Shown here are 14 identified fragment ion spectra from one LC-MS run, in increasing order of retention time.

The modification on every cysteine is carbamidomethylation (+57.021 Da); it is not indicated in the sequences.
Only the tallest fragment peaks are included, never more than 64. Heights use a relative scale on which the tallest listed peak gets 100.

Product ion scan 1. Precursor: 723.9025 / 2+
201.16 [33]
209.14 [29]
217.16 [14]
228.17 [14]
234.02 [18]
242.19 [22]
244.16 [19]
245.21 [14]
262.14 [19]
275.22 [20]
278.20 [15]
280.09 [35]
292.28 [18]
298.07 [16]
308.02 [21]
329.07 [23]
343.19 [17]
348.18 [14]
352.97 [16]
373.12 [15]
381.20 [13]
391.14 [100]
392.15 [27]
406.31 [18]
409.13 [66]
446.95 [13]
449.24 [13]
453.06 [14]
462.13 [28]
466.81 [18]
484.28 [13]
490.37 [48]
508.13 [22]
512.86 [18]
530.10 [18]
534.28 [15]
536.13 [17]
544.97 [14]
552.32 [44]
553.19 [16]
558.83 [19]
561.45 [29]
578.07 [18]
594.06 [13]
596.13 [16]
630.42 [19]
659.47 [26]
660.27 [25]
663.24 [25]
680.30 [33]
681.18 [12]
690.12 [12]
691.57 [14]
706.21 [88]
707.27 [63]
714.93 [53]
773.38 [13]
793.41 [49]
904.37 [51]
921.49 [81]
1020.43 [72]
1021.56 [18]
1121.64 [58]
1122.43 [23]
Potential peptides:
1. EPVTVQIQNYKK (confidence 99%)
Precursor mass error: +1.8 ppm
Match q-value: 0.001
Matched peaks: y7 (921.49); y8 (1020.43); b4-H2O (409.13); y9 (1121.64); p-H2O++ (714.93); y6 (793.41); y4 (552.32); y5 (680.30); y9++ (561.45); b2-H2O (209.14); y11++ (659.47); y2 (275.22); y8 13C (1021.56); a3 (298.07); y4 13C (553.19); y4-H2O (534.28); y5 13C (681.18)

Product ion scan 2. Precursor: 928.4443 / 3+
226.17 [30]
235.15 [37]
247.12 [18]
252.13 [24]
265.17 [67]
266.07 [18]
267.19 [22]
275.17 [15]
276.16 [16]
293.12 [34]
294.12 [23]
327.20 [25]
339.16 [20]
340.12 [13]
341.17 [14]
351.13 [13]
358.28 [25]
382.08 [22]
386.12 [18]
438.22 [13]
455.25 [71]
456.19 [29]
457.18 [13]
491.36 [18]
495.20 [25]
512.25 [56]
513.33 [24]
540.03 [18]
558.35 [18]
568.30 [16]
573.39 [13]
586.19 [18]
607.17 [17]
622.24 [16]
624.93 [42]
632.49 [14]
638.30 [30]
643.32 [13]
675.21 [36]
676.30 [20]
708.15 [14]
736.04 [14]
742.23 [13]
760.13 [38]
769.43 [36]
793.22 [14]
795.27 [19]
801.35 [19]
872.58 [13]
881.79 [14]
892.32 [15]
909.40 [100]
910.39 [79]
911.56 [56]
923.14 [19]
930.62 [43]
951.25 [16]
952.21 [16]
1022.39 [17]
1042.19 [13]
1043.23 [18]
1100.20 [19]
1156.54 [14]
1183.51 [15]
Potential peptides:
1. EYVGHGVGQDLHEDPQIPHYGPPNK (confidence 90%)
Precursor mass error: +0.4 ppm
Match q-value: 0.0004
Matched peaks: y8 (909.40); y4 (455.25); a2 (265.17); y5 (512.25); y6 (675.21); b2 (293.12); y4 13C (456.19); y3 (358.28); y5-NH3 (495.20); y5 13C (513.33); y6 13C (676.30); b5 (586.19); y9 (1022.39); b5-H2O (568.30); b2-H2O (275.17); y3-NH3 (341.17); y4-NH3 (438.22); b6 (643.32); b7 (742.23); b16-H2O++ (872.58)

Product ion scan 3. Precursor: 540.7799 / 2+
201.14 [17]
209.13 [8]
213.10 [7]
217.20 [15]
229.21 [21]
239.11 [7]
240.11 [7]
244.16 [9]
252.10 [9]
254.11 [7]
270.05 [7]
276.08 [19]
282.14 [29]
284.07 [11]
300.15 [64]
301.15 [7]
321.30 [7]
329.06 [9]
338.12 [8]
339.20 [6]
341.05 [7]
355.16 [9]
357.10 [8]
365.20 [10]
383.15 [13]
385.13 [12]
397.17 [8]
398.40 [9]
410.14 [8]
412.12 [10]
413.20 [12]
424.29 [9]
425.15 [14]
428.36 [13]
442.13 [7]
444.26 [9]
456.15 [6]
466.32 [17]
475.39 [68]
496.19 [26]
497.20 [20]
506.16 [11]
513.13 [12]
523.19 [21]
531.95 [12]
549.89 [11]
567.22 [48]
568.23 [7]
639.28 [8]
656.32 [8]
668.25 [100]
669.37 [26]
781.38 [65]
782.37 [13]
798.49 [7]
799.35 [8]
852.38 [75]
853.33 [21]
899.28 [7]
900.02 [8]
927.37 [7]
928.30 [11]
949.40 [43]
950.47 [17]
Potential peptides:
1. MPALTAASYR (confidence 99%)
Precursor mass error: +1.7 ppm
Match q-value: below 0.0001
Matched peaks: y6 (668.25); y8 (852.38); y9++ (475.39); y7 (781.38); b3 (300.15); y5 (567.22); y9 (949.40); b3-H2O (282.14); y6 13C (669.37); y4 (496.19); y8 13C (853.33); y9 13C (950.47); a2 (201.14); y3 (425.15); y7 13C (782.37); p-H2O++ (531.95); b4 (413.20); a4 (385.13); y5++ (284.07); b7 (656.32); y2 (338.12); b7-NH3 (639.28)

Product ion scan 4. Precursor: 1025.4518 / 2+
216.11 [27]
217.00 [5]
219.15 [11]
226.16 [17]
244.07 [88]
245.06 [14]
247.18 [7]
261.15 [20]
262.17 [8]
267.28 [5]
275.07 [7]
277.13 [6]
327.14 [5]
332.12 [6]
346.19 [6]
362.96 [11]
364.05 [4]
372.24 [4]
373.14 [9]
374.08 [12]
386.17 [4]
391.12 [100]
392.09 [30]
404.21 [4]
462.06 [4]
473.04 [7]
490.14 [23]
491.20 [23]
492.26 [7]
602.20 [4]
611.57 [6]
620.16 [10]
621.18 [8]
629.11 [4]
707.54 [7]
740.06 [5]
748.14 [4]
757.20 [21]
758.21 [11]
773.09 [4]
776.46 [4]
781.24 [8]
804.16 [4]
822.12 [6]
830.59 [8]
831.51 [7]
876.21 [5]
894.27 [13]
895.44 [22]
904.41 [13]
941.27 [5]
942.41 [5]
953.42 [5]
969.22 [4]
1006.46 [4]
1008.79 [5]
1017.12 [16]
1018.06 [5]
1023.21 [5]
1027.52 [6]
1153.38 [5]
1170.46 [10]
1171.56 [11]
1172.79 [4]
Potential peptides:
1. NEFVFNEFEHHETENK (confidence 99%)
Precursor mass error: +1.3 ppm
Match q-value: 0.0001
Matched peaks: b3 (391.12); b2 (244.07); b3 13C (392.09); a2 (216.11); y4 (491.20); b4 (490.14); y6 (757.20); y2 (261.15); b2-H2O (226.16); y7 (894.27); b3-NH3 (374.08); y6 13C (758.21); y9 (1170.46); y5 or b5-NH3 (620.16); b3-H2O or y3-NH3 (373.14); y4 13C (492.26); b8 (1027.52); y9-NH3 (1153.38); y8-NH3 (1006.46); y5-H2O (602.20)

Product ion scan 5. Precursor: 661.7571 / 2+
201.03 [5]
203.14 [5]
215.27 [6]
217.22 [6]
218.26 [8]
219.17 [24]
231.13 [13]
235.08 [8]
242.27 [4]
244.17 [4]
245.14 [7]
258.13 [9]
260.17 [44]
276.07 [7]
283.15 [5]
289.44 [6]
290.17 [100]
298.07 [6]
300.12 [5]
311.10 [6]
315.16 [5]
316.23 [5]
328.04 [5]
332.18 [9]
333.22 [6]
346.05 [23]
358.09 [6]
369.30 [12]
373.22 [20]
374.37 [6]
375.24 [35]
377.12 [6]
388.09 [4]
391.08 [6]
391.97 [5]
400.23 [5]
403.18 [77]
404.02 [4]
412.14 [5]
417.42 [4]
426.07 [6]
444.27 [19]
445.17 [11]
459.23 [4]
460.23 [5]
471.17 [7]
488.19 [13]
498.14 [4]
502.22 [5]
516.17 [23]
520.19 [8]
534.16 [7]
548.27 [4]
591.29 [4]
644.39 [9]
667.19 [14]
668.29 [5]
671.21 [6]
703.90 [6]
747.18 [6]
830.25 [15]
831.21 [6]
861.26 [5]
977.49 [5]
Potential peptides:
1. DDDFYFEDEK (confidence 90%)
Precursor mass error: +0.8 ppm
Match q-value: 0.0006
Matched peaks: b3 (346.05); y6 (830.25); y5 (667.19); b2 (231.13); y2-H2O (258.13); y4 (520.19); y2 (276.07); y6 13C (831.21); y3 (391.08); b3-H2O (328.04); y4-H2O (502.22); y5 13C (668.29)

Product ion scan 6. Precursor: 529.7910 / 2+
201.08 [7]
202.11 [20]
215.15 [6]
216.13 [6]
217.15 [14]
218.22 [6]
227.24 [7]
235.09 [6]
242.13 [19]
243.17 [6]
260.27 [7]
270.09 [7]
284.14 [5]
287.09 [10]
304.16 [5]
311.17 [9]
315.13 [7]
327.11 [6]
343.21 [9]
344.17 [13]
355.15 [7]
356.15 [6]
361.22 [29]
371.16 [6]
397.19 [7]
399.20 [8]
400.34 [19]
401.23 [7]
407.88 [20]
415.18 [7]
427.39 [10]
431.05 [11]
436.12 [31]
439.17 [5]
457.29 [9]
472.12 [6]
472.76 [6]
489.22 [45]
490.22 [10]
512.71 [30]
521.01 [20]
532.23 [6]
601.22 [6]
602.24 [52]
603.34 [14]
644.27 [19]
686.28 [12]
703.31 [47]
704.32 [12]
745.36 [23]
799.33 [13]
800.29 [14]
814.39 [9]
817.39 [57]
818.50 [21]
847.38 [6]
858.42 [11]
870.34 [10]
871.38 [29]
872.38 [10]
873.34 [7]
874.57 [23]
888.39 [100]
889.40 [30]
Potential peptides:
1. GIANTLQWR (confidence 99%)
Precursor mass error: +0.5 ppm
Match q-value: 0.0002
Matched peaks: y7 (888.39); y6 (817.39); y4 (602.24); y5 (703.31); y3 (489.22); y7 13C (889.40); y2 (361.22); y7-NH3 (871.38); y6 13C (818.50); p-H2O++ (521.01); b3 (242.13); y4 13C (603.34); y2-NH3 (344.17); y5 13C (704.32); y5-NH3 (686.28); y7-NH3 13C (872.38); y3 13C (490.22); y2-H2O or y5-H2O++ (343.21); b5 (457.29); y3-NH3 (472.12); b4 (356.15); b5-H2O (439.17)

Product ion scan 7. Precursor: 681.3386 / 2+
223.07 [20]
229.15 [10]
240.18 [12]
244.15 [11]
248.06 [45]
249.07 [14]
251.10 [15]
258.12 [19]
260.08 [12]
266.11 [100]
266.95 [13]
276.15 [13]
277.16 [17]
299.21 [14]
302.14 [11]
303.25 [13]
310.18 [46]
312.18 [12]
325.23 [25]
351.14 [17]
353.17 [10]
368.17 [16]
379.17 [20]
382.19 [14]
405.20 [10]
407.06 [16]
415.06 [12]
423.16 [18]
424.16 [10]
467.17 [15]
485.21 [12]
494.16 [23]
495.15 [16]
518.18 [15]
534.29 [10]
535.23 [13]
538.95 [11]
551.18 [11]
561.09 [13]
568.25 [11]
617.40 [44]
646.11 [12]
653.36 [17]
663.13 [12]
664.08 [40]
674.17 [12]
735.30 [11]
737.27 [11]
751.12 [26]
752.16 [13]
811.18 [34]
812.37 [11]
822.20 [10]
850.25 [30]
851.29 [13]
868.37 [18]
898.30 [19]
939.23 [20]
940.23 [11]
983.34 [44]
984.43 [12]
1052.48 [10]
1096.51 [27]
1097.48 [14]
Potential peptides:
1. GAHIDWMQLYK (confidence 99%)
Precursor mass error: +2.1 ppm
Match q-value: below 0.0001
Matched peaks: b3 (266.11); y2 (310.18); b3-H2O (248.06); y9++ (617.40); y7 (983.34); b7 (811.18); y8 (1096.51); b5 (494.16); b4 (379.17); y3 (423.16); y6 (868.37); a4 (351.14); y8 13C (1097.48); y7 13C (984.43); b7 13C (812.37); y4 (551.18); y3-H2O (405.20); b9 (1052.48)

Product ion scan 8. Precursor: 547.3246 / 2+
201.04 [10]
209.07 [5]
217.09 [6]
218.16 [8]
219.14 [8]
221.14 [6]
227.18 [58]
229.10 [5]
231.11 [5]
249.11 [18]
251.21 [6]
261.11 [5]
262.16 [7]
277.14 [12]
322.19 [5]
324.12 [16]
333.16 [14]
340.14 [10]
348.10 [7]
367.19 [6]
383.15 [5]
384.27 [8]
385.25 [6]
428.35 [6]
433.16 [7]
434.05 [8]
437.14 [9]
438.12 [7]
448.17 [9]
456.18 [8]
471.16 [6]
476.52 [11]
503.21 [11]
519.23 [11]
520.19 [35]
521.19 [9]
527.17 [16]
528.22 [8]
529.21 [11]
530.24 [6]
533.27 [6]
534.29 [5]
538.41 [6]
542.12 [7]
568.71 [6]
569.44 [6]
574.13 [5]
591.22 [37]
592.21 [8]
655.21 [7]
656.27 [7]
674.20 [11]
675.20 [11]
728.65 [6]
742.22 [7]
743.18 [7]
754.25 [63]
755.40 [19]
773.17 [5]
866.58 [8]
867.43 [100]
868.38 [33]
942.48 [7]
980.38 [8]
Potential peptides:
1. IILYAPTFR (confidence 99%)
Precursor mass error: +1.4 ppm
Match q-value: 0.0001
Matched peaks: y7 (867.43); y6 (754.25); b2 (227.18); y5 (591.22); y4 (520.19); y7 13C (868.38); y6 13C (755.40); b4 (503.21); b3 (340.14); y4 13C (521.19); y8 (980.38); y5 13C (592.21); p-H2O++ (538.41); b2-H2O (209.07)

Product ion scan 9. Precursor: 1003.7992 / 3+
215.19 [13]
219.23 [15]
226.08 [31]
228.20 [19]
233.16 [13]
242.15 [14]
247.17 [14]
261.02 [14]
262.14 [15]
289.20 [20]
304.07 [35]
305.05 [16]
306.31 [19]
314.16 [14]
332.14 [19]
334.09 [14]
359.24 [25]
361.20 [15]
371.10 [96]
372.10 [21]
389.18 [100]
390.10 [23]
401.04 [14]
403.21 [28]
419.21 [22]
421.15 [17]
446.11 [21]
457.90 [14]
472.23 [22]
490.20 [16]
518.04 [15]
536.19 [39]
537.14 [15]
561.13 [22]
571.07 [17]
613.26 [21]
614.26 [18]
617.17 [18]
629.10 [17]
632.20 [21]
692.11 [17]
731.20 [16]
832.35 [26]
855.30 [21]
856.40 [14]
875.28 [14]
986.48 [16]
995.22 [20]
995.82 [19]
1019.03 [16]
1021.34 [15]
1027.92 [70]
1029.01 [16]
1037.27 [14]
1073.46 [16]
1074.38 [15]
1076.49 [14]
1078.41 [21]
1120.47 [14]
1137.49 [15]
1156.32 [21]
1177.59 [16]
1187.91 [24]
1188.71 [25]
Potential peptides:
1. DSWFVGYTPQYTAAVWTGM[+15.9949]GENEAGKK (confidence 90%)
Precursor mass error: +3.6 ppm
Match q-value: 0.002
Matched peaks: b3 (389.18); b3-H2O (371.10); y19++ (1027.92); b4 (536.19); y4 (403.21); y8 (832.35); y22++ (1187.91); b3 13C (390.10); b7 (855.30); y20++ (1078.41); b3-H2O 13C (372.10); y3 (332.14); b5-H2O (617.17); y9++ (490.20); a3 (361.20); b4 13C (537.14); y11 (1137.49); y11-NH3 (1120.47); y3-H2O (314.16); b7 13C (856.40)

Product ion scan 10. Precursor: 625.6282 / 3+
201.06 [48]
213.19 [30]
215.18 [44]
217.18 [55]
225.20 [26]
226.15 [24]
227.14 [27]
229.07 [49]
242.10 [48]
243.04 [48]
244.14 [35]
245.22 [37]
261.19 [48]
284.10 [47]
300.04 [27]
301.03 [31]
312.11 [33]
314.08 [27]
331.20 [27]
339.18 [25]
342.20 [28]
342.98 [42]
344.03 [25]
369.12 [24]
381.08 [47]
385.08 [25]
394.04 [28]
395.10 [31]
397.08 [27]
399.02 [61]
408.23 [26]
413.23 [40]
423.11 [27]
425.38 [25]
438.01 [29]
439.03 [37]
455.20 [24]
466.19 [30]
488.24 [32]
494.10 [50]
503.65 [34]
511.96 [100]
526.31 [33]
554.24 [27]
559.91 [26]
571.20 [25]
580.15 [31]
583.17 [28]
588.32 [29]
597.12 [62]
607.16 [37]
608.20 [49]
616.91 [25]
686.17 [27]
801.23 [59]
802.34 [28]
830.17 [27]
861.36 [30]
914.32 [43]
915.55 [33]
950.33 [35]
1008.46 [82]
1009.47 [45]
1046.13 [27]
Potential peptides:
1. MIENLTQMLDDYFNK (confidence 99%)
Precursor mass error: +2.0 ppm
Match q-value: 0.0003
Matched peaks: y6 (801.23); a2 (217.18); y2 (261.19); y7 (914.32); b2 (245.22); b4 (488.24); b5-H2O (583.17); y6 13C (802.34); y5 (686.17); y4-NH3 (554.24); b2-H2O (227.14); y3 (408.23); y4 (571.20)

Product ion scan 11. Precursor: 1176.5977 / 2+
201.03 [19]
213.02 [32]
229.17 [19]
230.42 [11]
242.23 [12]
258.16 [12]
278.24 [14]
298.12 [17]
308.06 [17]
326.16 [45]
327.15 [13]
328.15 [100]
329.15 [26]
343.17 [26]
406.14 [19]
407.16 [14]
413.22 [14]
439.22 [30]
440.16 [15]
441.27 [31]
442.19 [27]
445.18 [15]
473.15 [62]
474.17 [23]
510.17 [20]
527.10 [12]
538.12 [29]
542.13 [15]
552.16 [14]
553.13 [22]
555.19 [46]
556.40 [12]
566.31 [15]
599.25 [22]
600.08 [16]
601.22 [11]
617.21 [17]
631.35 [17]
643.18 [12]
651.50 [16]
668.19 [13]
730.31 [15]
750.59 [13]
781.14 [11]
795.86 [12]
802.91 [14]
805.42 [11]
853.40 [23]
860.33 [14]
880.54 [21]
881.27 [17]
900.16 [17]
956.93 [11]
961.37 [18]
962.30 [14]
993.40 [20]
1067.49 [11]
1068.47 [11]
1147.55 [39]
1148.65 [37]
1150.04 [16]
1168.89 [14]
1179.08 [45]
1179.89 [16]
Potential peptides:
1. [-17.0265]-QTIFSGIQPSGSVTLGNYIGAMK (confidence 90%)
Precursor mass error: -1.0 ppm
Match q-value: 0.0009
Matched peaks: b4 (473.15); b3 (326.16); b2 (213.02); b4 13C (474.17); y8 (853.40); b6-H2O (599.25); y4 (406.14); b6 (617.21); b3-H2O (308.06); a3 (298.12); b5-H2O (542.13); a4 (445.18); b7 (730.31); y2 (278.24); y10 (1067.49)

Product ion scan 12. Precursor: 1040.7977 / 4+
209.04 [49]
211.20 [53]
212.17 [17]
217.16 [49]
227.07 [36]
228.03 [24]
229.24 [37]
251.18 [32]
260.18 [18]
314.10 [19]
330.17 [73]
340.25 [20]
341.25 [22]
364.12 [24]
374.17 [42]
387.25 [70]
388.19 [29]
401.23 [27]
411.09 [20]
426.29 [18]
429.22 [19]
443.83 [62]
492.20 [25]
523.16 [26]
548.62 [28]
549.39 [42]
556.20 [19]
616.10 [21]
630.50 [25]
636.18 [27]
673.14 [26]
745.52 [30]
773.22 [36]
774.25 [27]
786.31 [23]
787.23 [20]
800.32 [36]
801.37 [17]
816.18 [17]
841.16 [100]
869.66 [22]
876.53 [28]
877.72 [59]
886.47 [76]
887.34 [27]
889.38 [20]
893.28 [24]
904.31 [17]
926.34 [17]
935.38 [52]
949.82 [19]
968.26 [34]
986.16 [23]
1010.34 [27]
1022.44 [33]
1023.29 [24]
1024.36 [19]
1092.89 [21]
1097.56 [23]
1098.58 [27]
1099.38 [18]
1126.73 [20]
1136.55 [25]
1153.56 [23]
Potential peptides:
1. AHSQVLHLPLYPSFTLEEQDRVMEGLFHVIKQEIGV (confidence 90%)
Precursor mass error: +1.3 ppm
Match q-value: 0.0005
Matched peaks: b8 (886.47); b7++ (387.25); b8++ (443.83); b2 (209.04); b7 (773.22); y14++ (800.32); y9 (1022.44); b6 (636.18); b8 13C (887.34); b5 (523.16); y6 (673.14); b11++ (630.50); b9++ (492.20); y9 13C (1023.29); y7 (786.31); b20++ (1153.56)

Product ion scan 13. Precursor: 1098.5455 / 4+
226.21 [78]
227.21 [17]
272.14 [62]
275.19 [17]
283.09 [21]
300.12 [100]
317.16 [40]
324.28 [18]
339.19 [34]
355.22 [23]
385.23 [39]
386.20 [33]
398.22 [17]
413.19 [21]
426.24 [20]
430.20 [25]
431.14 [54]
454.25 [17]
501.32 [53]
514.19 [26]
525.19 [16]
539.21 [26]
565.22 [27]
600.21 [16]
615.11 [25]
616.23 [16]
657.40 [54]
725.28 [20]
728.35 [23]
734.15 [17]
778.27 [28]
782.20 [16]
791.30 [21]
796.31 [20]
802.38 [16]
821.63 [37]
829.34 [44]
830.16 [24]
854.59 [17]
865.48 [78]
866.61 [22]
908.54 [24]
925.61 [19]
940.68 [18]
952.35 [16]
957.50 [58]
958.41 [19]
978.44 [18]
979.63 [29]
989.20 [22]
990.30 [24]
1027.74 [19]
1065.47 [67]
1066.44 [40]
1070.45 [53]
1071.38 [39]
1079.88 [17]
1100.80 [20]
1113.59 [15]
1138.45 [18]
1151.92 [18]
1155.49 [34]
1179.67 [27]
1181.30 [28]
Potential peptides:
1. FKAPEPPEVWEDVLDATAYGSICPQPSDLLSLSYTELPR (confidence 90%)
Precursor mass error: +4.0 ppm
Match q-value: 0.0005
Matched peaks: y7 (865.48); y9 (1065.47); y2 (272.14); y9 13C (1066.44); y3 (385.23); y6 (778.27); y4 (514.19); y16++ (908.54); y7 13C (866.61); b4-H2O (426.24); y8 (978.44); b21++ (1151.92)

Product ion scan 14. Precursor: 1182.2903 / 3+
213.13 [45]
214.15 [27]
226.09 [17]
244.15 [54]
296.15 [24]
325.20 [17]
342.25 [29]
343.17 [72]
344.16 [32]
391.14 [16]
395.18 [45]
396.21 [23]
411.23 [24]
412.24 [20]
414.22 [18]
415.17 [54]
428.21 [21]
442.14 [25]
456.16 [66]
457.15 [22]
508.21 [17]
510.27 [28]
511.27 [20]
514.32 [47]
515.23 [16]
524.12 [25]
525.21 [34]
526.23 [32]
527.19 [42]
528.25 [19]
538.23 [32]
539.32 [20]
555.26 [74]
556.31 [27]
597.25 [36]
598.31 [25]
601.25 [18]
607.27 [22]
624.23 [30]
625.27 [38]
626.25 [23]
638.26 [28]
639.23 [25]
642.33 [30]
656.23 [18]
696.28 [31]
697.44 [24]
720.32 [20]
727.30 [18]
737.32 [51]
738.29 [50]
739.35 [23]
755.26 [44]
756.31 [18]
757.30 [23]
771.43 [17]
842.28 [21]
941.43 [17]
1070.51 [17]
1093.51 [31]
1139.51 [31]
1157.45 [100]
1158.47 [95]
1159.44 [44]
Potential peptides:
1. LVENVSLPVFAVSLGAVESILSYPATMSHAAM[+15.9949]PK (confidence 90%)
Precursor mass error: +3.8 ppm
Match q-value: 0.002
Matched peaks: y11 (1157.45); b5 (555.26); b4 (456.16); y2 (244.15); b2 (213.13); b7 (755.26); b6-NH3 (625.27); b5-NH3 (538.23); y22++ or y11-H2O (1139.51); b6 (642.33); b3 (342.25); b5 13C (556.31); y7 (757.30); b4 13C (457.15); a4 (428.21); b7 13C (756.31); y2-H2O (226.09); y3 (391.14)

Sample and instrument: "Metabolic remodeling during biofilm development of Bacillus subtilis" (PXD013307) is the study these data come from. Biological source: Bacillus subtilis subsp. subtilis NCIB 3610 = ATCC 6051 = DSM 10. Recorded for this sample: strain: NCIB 3610; material: pellicle biofilm cells; time: 28 h. Proteolytic enzyme: trypsin. Fragmentation type: HCD. Low-resolution MS/MS; allow 0.5 m/z on fragment masses.